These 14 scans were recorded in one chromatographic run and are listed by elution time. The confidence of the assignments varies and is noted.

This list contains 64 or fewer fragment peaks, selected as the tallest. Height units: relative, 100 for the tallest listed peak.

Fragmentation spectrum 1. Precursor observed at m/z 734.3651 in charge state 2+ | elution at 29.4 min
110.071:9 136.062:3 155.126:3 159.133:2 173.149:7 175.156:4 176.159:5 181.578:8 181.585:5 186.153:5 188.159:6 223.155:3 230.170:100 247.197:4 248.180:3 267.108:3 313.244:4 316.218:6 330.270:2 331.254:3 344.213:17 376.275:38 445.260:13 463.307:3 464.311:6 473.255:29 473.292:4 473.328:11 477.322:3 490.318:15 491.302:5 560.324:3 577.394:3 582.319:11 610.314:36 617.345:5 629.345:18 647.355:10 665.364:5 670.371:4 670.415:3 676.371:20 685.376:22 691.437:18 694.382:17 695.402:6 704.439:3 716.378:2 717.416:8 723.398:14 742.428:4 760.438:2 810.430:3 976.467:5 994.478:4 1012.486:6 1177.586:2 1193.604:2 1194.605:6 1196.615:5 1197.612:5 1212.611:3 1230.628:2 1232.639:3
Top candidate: [TMT6plex]-NEHISS[Phospho]DK[TMT6plex] (prob. 98%)
Mods: a TMT 6/10/11-plex tag on the N-terminus, phosphorylation on S6 and a TMT 6/10/11-plex tag on K8 | Chemical formula: C53[13C]8H101N14[15N]2O23P | Error: -1.1 ppm | From protein: Uncharacterized protein (PF3D7_0930800, C0H577)
Matched peaks: 110.07 is immonium H, 230.17 is whole tag, 316.22 is a1, 344.21 is b1, 376.28 is y1, 445.26 is a2, 473.26 is b2, 473.29 is y2-H2O, 491.30 is y2, 560.32 is y3-H3PO4, 582.32 is a3, 610.31 is b3, 647.36 is y4-H3PO4, 685.38 is precursor-H3PO4^2+, 695.40 is a4, 723.40 is b4, 760.44 is y5-H3PO4, 810.43 is b5, 994.48 is b7-H3PO4

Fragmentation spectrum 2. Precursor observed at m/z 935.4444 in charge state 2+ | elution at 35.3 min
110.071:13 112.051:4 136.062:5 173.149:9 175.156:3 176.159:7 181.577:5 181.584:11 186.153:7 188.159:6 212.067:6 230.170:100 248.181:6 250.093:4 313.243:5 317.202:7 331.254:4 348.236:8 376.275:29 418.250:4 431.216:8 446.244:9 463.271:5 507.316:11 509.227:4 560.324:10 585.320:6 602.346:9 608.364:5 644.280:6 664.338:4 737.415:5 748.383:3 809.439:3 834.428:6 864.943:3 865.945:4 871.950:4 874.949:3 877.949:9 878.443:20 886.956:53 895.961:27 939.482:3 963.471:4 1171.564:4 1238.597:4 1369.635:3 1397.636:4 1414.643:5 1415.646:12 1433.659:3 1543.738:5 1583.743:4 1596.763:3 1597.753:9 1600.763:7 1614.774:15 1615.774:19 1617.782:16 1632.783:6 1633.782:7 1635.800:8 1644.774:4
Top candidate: [TMT6plex]-SERYS[Phospho]ENSTMK[TMT6plex] (prob. 98%)
Mods: a TMT 6/10/11-plex tag on the N-terminus, phosphorylation on S5 and a TMT 6/10/11-plex tag on K11 | Chemical formula: C69[13C]8H127N18[15N]2O29PS | Error: -0.1 ppm | From protein: Serine esterase, putative (PF3D7_1116100, C6S3F2)
Matched peaks: 230.17 is whole tag, 317.20 is b1, 376.28 is y1, 418.25 is a2, 446.24 is b2, 507.32 is y2, 585.32 is b3-NH3, 602.35 is b3, 608.36 is y3, 748.38 is b4-NH3, 809.44 is y5, 834.43 is b5-H3PO4, 963.47 is b6-H3PO4

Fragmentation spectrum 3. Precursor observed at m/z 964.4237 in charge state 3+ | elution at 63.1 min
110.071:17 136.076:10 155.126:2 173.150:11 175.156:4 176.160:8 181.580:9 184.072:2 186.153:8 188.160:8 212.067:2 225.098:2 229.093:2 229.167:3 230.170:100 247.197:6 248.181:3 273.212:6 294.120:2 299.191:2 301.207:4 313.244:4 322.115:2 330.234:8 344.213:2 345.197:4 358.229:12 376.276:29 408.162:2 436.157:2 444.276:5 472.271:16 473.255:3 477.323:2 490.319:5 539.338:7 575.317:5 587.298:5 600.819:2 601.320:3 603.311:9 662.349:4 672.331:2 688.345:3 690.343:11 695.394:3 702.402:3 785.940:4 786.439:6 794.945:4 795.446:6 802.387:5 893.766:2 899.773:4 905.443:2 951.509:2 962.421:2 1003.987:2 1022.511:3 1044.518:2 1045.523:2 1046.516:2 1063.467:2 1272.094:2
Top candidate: [TMT6plex]-QNMSPS[Phospho]NNS[Phospho]LNDRNNNYYK[TMT6plex] (prob. 75%) or [TMT6plex]-QNMS[Phospho]PSNNS[Phospho]LNDRNNNYYK[TMT6plex] (prob. 15%) or [TMT6plex]-QNMS[Phospho]PS[Phospho]NNSLNDRNNNYYK[TMT6plex] (prob. 10%)
Too few site-determining ions to place the modification firmly.
From protein: KHDC4/BBP-like KH-domain type I domain-containing protein (PF3D7_0510100, Q8I403)
Matched peaks under the best match: 136.08 is immonium Y, 230.17 is whole tag, 330.23 is a1, 358.23 is b1, 376.28 is y1, 444.28 is a2, 472.27 is b2, 539.34 is y2, 575.32 is a3, 600.82 is y7^2+, 601.32 is y7^2+ M+1, 603.31 is b3, 662.35 is a4, 672.33 is b4-H2O, 690.34 is b4, 702.40 is y3

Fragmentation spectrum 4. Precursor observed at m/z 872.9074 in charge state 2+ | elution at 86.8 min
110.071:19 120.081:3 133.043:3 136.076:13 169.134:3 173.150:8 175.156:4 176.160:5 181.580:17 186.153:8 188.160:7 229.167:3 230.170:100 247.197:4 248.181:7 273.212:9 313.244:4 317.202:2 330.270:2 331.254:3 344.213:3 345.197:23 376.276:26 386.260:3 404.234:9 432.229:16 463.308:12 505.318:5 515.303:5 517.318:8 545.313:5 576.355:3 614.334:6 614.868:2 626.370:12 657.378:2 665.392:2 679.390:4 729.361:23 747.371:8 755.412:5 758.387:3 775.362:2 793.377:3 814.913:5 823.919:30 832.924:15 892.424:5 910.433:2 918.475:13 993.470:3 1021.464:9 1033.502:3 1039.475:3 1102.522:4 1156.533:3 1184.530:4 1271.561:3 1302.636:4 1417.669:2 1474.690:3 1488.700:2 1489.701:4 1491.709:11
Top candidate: [TMT6plex]-DSLS[Phospho]DYEYSK[TMT6plex] (prob. 99%)
Mods: a TMT 6/10/11-plex tag on the N-terminus, phosphorylation on S4 and a TMT 6/10/11-plex tag on K10 | Chemical formula: C68[13C]8H116N13[15N]2O29P | Error: -0.4 ppm | From protein: Sox C-terminal domain-containing protein (PF3D7_1138000, Q8IHY4)
Matched peaks: 136.08 is immonium Y, 230.17 is whole tag, 317.20 is a1, 345.20 is b1, 376.28 is y1, 404.23 is a2, 432.23 is b2, 463.31 is y2, 517.32 is a3, 545.31 is b3, 614.33 is b4-H3PO4, 626.37 is y3, 729.36 is b5-H3PO4, 755.41 is y4, 823.92 is precursor-H3PO4^2+, 892.42 is b6-H3PO4, 918.48 is y5, 1021.46 is b7-H3PO4, 1033.50 is y6, 1102.52 is y7-H3PO4, 1184.53 is b8-H3PO4, 1271.56 is b9-H3PO4, 1302.64 is y9-H3PO4

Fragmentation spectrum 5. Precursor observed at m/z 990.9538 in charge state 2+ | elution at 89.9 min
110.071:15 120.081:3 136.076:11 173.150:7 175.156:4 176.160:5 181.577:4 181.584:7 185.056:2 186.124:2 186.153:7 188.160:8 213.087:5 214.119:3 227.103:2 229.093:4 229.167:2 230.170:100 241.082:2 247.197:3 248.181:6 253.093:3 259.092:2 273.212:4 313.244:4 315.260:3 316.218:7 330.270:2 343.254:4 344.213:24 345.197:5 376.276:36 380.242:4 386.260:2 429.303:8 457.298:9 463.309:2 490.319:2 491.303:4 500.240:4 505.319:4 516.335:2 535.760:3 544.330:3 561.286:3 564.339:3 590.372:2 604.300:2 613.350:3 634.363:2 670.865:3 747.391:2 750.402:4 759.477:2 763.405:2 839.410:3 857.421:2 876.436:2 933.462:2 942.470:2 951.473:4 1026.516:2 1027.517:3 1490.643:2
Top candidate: [TMT6plex]-NLSS[Phospho]EDFEC[Carbamidomethyl]VDK[TMT6plex] (prob. 98%)
Mods: a TMT 6/10/11-plex tag on the N-terminus, phosphorylation on S4, carbamidomethylation on C9 and a TMT 6/10/11-plex tag on K12 | Chemical formula: C75[13C]8H132N17[15N]2O32PS | Error: -1.1 ppm | From protein: Hydrolase, putative (PF3D7_1237400, Q8I549)
Matched peaks: 120.08 is immonium F, 230.17 is whole tag, 316.22 is a1, 344.21 is b1, 376.28 is y1, 429.30 is a2, 457.30 is b2, 491.30 is y2, 516.34 is a3, 544.33 is b3, 590.37 is y3, 613.35 is b4-H3PO4, 750.40 is y4, 857.42 is b6-H3PO4, 1026.52 is y6, 1027.52 is y6 M+1

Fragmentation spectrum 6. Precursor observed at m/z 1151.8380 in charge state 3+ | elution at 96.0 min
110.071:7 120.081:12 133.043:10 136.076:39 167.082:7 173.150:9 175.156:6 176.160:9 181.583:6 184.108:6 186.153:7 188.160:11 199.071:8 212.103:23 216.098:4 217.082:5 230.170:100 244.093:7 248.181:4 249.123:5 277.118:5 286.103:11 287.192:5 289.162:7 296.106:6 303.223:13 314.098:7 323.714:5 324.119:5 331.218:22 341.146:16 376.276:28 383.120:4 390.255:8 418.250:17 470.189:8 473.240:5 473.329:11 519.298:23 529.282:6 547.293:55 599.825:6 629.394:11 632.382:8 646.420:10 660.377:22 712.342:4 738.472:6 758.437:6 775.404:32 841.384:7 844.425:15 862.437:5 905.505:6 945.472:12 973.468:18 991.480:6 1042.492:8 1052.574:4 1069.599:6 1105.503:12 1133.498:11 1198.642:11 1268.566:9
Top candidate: [TMT6plex]-TSELDSEC[Carbamidomethyl]YPNEEY[Phospho]NDEFFENRK[TMT6plex] (prob. 50%) or [TMT6plex]-TSELDSEC[Carbamidomethyl]Y[Phospho]PNEEYNDEFFENRK[TMT6plex] (prob. 45%)
Too few site-determining ions to place the modification firmly.
From protein: Putative E3 ubiquitin-protein ligase protein PFF1365c (PFF1365c, C6KTB7)
Matched peaks under the best match: 120.08 is immonium F, 133.04 is immonium C(cam), 136.08 is immonium Y, 184.11 is internal PN-CO, 199.07 is internal SE-H2O, 212.10 is internal PN, 216.10 is internal NE-CO, 217.08 is internal SE, 230.17 is whole tag, 244.09 is internal NE, 249.12 is internal EF-CO, 277.12 is internal EF, 303.22 is a1, 323.71 is y3^2+, 331.22 is b1, 341.15 is internal PNE, 376.28 is y1, 390.26 is a2, 418.25 is b2, 470.19 is internal PNEE, 519.30 is a3, 529.28 is b3-H2O, 547.29 is b3, 599.83 is y7^2+, 629.39 is y3-NH3, 632.38 is a4, 646.42 is y3, 660.38 is b4, 758.44 is y4-NH3, 775.40 is b5, 844.43 is b6-H2O, 862.44 is b6, 905.51 is y5-NH3, 973.47 is b7-H2O, 991.48 is b7, 1052.57 is y6-NH3, 1069.60 is y6, 1133.50 is b8-H2O, 1198.64 is y7

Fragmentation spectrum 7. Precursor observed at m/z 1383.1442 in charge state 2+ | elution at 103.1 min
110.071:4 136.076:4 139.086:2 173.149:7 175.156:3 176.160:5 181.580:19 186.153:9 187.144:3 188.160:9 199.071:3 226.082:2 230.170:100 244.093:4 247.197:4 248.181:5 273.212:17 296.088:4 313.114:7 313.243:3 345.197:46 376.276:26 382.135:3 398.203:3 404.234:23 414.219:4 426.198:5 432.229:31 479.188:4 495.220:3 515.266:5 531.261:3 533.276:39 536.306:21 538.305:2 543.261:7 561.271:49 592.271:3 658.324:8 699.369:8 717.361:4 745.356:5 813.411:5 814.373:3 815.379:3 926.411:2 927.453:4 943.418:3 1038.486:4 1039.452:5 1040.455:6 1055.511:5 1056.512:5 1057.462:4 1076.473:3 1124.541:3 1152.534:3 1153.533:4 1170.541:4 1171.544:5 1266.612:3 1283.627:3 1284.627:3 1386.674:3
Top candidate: [TMT6plex]-DSEPSS[Phospho]ENLLTLDQNNYC[Carbamidomethyl]K[TMT6plex] (prob. 90%) or [TMT6plex]-DSEPSSENLLT[Phospho]LDQNNYC[Carbamidomethyl]K[TMT6plex] (prob. 5%)
Too few site-determining ions to place the modification firmly.
Mods: a TMT 6/10/11-plex tag on the N-terminus, phosphorylation on S6, carbamidomethylation on C18 and a TMT 6/10/11-plex tag on K19 | Chemical formula: C107[13C]8H184N27[15N]2O45PS | Error: +2.5 ppm | From protein: Protein transport protein SEC7, putative (PF3D7_1442900, Q8IL42)
Matched peaks under the best match: 136.08 is immonium Y, 226.08 is internal EN-H2O, 230.17 is whole tag, 244.09 is internal EN, 345.20 is b1, 376.28 is y1, 404.23 is a2, 414.22 is b2-H2O, 432.23 is b2, 533.28 is a3, 536.31 is y2, 543.26 is b3-H2O, 561.27 is b3, 658.32 is b4, 699.37 is y3, 717.36 is a5, 745.36 is b5, 813.41 is y4, 814.37 is b6-H3PO4, 927.45 is y5, 943.42 is b7-H3PO4, 1038.49 is y6-NH3, 1055.51 is y6, 1056.51 is y6 M+1, 1057.46 is b8-H3PO4, 1152.53 is y7-H2O, 1153.53 is y7-H2O M+1, 1170.54 is y7, 1171.54 is y7 M+1, 1283.63 is y8, 1284.63 is y8 M+1

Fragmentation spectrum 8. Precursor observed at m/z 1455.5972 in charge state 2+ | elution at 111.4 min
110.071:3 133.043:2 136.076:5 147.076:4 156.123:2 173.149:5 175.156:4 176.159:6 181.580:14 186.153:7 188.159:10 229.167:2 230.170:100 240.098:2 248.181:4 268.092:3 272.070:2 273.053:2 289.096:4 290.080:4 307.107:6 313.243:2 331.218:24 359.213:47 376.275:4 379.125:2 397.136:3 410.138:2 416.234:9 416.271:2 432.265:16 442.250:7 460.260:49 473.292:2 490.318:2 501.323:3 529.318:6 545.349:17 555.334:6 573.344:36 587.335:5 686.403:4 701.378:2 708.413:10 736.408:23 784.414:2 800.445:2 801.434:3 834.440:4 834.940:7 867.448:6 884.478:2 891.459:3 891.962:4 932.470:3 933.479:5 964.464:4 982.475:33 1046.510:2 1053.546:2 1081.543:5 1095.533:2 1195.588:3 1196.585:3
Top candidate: [TMT6plex]-ETLYMDVNK[TMT6plex]DNTES[Phospho]S[Phospho]EEC[Carbamidomethyl]Q (prob. 35%) or [TMT6plex]-ETLYMDVNK[TMT6plex]DNT[Phospho]ESS[Phospho]EEC[Carbamidomethyl]Q (prob. 35%) or [TMT6plex]-ETLYMDVNK[TMT6plex]DNT[Phospho]ES[Phospho]SEEC[Carbamidomethyl]Q (prob. 30%)
Too few site-determining ions to place the modification firmly.
From protein: Casein kinase II subunit beta (PF3D7_1342400, Q8IDR5)
Matched peaks under the best match: 133.04 is immonium C(cam), 136.08 is immonium Y, 147.08 is y1, 230.17 is whole tag, 289.10 is y2-H2O, 290.08 is y2-NH3, 307.11 is y2, 331.22 is a1, 359.21 is b1, 410.14 is internal YMD, 432.27 is a2, 442.25 is b2-H2O, 460.26 is b2, 473.29 is internal K[TMT6plex]D, 545.35 is a3, 555.33 is b3-H2O, 573.34 is b3, 587.34 is internal NK[TMT6plex]D, 686.40 is internal DVNK[TMT6plex], 701.38 is internal NK[TMT6plex]DN, 708.41 is a4, 736.41 is b4, 834.44 is b10^2+, 834.94 is b10^2+ M+1, 867.45 is b5, 891.46 is b11^2+, 891.96 is b11^2+ M+1, 933.48 is b12-NH3^2+, 964.46 is b6-H2O, 982.48 is b6, 1053.55 is a7, 1081.54 is b7, 1195.59 is b8, 1196.59 is b8 M+1

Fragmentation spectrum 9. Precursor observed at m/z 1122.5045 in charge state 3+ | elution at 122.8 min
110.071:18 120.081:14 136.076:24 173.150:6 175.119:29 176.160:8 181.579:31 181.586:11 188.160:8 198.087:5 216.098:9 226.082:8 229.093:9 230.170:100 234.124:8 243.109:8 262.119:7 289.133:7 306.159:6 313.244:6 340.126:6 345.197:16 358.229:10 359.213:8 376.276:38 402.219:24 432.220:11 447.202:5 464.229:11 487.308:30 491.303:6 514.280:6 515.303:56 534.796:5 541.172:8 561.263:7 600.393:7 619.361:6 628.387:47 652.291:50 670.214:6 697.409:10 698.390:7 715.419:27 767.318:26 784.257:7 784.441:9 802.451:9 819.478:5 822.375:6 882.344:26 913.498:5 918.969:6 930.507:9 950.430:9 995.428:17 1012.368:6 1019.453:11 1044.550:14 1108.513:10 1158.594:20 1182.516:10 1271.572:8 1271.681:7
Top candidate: [TMT6plex]-DGILSSQNNLQNNNGS[Phospho]EYLIDDGMGTMR (prob. 95%)
Mods: a TMT 6/10/11-plex tag on the N-terminus and phosphorylation on S16 | Chemical formula: C131[13C]4H219N39[15N]O54PS2 | Error: +0.4 ppm | From protein: Uncharacterized protein (PF3D7_0108300, Q8I259)
Matched peaks: 136.08 is immonium Y, 175.12 is y1, 198.09 is internal SQ-H2O, 216.10 is internal SQ, 229.09 is internal NN, 230.17 is whole tag, 243.11 is internal QN, 289.13 is y2-NH3, 306.16 is y2, 345.20 is b1, 402.22 is b2, 447.20 is y4-NH3, 464.23 is y4, 487.31 is a3, 515.30 is b3, 600.39 is a4, 628.39 is b4, 652.29 is y6, 697.41 is b5-H2O, 715.42 is b5, 767.32 is y7, 784.44 is b6-H2O, 802.45 is b6, 882.34 is y8, 930.51 is b7, 995.43 is y9, 1044.55 is b8, 1108.51 is y10, 1158.59 is b9, 1271.57 is y11, 1271.68 is b10

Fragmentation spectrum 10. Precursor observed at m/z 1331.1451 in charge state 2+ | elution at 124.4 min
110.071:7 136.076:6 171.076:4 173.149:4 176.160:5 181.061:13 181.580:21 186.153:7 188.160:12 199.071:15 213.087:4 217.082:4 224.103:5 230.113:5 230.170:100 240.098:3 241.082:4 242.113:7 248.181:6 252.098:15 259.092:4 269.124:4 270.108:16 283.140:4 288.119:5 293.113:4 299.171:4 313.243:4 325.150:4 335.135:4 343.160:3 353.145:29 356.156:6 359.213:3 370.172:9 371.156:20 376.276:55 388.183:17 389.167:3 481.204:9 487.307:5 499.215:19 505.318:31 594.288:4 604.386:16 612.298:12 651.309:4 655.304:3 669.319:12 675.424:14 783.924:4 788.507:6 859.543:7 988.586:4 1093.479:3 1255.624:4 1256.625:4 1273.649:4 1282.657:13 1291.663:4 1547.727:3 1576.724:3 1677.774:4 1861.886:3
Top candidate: [Acetyl]-SSATQLGISEREY[Phospho]EEALAVEK[TMT6plex] (prob. 45%) or [Acetyl]-SSATQLGIS[Phospho]EREYEEALAVEK[TMT6plex] (prob. 40%) or [Acetyl]-SSAT[Phospho]QLGISEREYEEALAVEK[TMT6plex] (prob. 15%)
Too few site-determining ions to place the modification firmly.
From protein: Uncharacterized protein (PF3D7_0813000, A0A5K1K7Z9)
Matched peaks under the best match: 136.08 is immonium Y, 199.07 is b2-H2O, 217.08 is b2, 230.11 is internal TQ, 230.17 is whole tag, 241.08 is internal EE-H2O, 259.09 is internal EE, 270.11 is b3-H2O, 288.12 is b3, 299.17 is internal QLG, 371.16 is b4-H2O, 376.28 is y1, 388.18 is internal SATQ, 389.17 is b4, 487.31 is y2-H2O, 499.22 is b5-H2O, 505.32 is y2, 604.39 is y3, 612.30 is b6-H2O, 669.32 is b7-H2O, 675.42 is y4, 788.51 is y5, 859.54 is y6, 988.59 is y7, 1861.89 is y13

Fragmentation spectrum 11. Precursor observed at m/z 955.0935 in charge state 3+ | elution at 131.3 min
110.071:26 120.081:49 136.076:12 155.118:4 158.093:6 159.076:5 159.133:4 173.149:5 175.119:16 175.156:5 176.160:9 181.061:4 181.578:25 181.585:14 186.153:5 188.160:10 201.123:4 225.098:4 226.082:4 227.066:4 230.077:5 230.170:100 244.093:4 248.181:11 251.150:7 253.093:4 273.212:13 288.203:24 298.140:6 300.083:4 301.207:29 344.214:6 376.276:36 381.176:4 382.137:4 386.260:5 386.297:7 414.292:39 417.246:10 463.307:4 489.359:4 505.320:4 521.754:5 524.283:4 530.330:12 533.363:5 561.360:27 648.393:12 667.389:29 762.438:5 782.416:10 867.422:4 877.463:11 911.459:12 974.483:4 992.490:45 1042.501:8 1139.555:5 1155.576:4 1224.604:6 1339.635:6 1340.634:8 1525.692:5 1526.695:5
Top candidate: [TMT6plex]-AIFSNDDFTGEDS[Phospho]LMEDHLELR (prob. 98%)
Mods: a TMT 6/10/11-plex tag on the N-terminus and phosphorylation on S13 | Chemical formula: C117[13C]4H185N29[15N]O46PS | Error: -1.2 ppm | From protein: cGMP-dependent protein kinase (PKG, Q8I719)
Matched peaks: 110.07 is immonium H, 120.08 is immonium F, 158.09 is y1-NH3, 159.08 is internal TG, 175.12 is y1, 225.10 is internal DH-CO, 230.08 is internal ND, 230.17 is whole tag, 251.15 is internal HL, 253.09 is internal DH, 273.21 is a1, 288.20 is y2, 301.21 is b1, 382.14 is internal EDH, 386.30 is a2, 414.29 is b2, 417.25 is y3, 521.75 is y8^2+, 530.33 is y4, 533.36 is a3, 561.36 is b3, 648.39 is b4, 667.39 is y5, 762.44 is b5, 782.42 is y6, 877.46 is b6, 911.46 is y7, 974.48 is b7-H2O, 992.49 is b7, 1042.50 is y8, 1139.56 is b8, 1155.58 is y9, 1224.60 is y10-H3PO4, 1339.64 is y11-H3PO4, 1340.63 is y11-H3PO4 M+1, 1525.69 is y13-H3PO4, 1526.70 is y13-H3PO4 M+1

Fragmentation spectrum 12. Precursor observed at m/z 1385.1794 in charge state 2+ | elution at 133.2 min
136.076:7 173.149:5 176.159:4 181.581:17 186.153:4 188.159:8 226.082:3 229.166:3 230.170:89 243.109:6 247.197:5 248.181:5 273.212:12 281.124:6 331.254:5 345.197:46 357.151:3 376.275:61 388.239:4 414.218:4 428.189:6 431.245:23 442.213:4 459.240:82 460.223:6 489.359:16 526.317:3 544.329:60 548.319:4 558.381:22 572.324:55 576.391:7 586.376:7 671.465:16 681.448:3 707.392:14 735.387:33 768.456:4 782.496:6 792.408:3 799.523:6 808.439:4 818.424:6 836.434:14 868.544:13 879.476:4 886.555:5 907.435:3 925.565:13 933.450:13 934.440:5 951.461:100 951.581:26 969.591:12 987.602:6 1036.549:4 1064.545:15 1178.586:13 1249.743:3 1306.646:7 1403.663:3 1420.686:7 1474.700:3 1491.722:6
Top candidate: [TMT6plex]-DNIYTDINQNAIT[Phospho]SQIS[Phospho]IK[TMT6plex] (prob. 95%)
Mods: a TMT 6/10/11-plex tag on the N-terminus, phosphorylation on T13, phosphorylation on S17 and a TMT 6/10/11-plex tag on K19 | Chemical formula: C108[13C]8H193N27[15N]2O44P2 | Error: +0.1 ppm | From protein: Eukaryotic translation initiation factor 2-alpha kinase PK4 (PK4, C6KTB8)
Matched peaks: 136.08 is immonium Y, 230.17 is whole tag, 243.11 is internal NQ, 345.20 is b1, 357.15 is internal NQN, 376.28 is y1, 428.19 is internal NQNA, 431.25 is a2, 442.21 is b2-NH3, 459.24 is b2, 489.36 is y2, 544.33 is a3, 558.38 is y3-H3PO4, 572.32 is b3, 671.47 is y4-H3PO4, 707.39 is a4, 735.39 is b4, 799.52 is y5-H3PO4, 808.44 is a5, 818.42 is b5-H2O, 836.43 is b5, 886.56 is y6-H3PO4, 933.45 is b6-H2O, 934.44 is b6-NH3, 951.46 is b6, 1036.55 is a7, 1064.55 is b7, 1178.59 is b8, 1306.65 is b9, 1403.66 is b10-NH3, 1420.69 is b10, 1474.70 is b11-NH3, 1491.72 is b11

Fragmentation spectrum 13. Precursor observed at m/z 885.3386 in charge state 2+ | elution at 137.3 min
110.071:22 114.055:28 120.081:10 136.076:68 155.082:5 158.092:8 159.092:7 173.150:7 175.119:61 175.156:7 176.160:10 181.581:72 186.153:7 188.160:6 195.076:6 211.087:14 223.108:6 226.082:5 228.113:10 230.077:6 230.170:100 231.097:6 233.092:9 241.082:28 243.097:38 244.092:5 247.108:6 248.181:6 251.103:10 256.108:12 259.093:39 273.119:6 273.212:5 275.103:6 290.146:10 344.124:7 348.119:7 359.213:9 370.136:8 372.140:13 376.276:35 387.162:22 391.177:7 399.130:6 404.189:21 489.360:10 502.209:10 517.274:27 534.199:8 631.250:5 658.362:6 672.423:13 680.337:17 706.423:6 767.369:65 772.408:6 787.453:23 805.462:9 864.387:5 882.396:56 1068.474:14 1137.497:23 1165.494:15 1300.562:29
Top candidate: [Acetyl]-AEEYS[Phospho]WDSYLNDR (prob. 99%)
Mods: acetylation on the N-terminus and phosphorylation on S5 | Chemical formula: C74H101N18O31P | Error: +0.5 ppm | From protein: Profilin (Pfn, Q8I2J4)
Matched peaks: 114.06 is b1, 136.08 is immonium Y, 158.09 is y1-NH3, 159.09 is immonium W, 175.12 is y1, 223.11 is internal SY-CO, 230.08 is internal ND, 231.10 is internal EE-CO, 233.09 is internal SY-H2O, 241.08 is internal EE-H2O, 243.10 is b2, 251.10 is internal SY, 259.09 is internal EE, 273.12 is y2-NH3, 290.15 is y2, 372.14 is b3, 387.16 is y3-NH3, 404.19 is y3, 517.27 is y4, 680.34 is y5, 767.37 is y6, 864.39 is y7-H2O, 882.40 is y7, 1068.47 is y8, 1137.50 is y9-H3PO4, 1300.56 is y10-H3PO4

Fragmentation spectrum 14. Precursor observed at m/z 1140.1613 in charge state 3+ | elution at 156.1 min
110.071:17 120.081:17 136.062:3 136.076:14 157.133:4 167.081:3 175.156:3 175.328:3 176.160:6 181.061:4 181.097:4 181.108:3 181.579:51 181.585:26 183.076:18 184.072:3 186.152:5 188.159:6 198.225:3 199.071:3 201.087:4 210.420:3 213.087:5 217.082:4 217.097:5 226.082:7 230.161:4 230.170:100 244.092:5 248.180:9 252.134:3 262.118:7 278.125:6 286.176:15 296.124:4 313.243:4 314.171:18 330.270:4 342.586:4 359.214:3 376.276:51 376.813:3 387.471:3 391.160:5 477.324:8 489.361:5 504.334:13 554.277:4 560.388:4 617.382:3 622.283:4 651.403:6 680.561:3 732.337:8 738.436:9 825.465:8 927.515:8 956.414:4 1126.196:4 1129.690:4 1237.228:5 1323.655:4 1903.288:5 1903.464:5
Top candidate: [Acetyl]-SAIFNESELSGLDAHS[Phospho]AFGNNET[Phospho]SSFQK[TMT6plex] (prob. 25%) or [Acetyl]-SAIFNESELS[Phospho]GLDAHSAFGNNET[Phospho]SSFQK[TMT6plex] (prob. 20%) or [Acetyl]-SAIFNESELS[Phospho]GLDAHS[Phospho]AFGNNETSSFQK[TMT6plex] (prob. 10%) or [Acetyl]-SAIFNES[Phospho]ELSGLDAHSAFGNNET[Phospho]SSFQK[TMT6plex] (prob. 10%)
Too few site-determining ions to place the modification firmly.
Matched peaks under the best match: 110.07 is immonium H, 120.08 is immonium F, 183.08 is b2-H2O, 201.09 is b2, 230.17 is whole tag, 286.18 is a3, 314.17 is b3, 376.28 is y1, 391.16 is internal FNE, 504.33 is y2, 651.40 is y3, 738.44 is y4, 825.47 is y5

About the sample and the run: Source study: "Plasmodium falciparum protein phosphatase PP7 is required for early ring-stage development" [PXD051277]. organism=Plasmodium falciparum 3D7. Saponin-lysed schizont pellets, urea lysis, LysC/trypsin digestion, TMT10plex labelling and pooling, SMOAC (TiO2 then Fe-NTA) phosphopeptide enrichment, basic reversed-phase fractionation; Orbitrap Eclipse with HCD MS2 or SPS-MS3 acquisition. Sample conditions: strain: 3D7 DiCre PP7-HA:loxP; material: schizonts (saponin-lysed parasite pellet); medium: RPMI 1640 with Albumax II in human erythrocytes; extract: SMOAC phosphopeptide enrichment, basic reversed-phase fractionation; tmt channels: vehicle (DMSO) vs rapamycin-induced PP7 disruption, 5 each; fraction: fraction 4. enzyme=trypsin. MS/MS on Orbitrap Eclipse, fragmentation by HCD.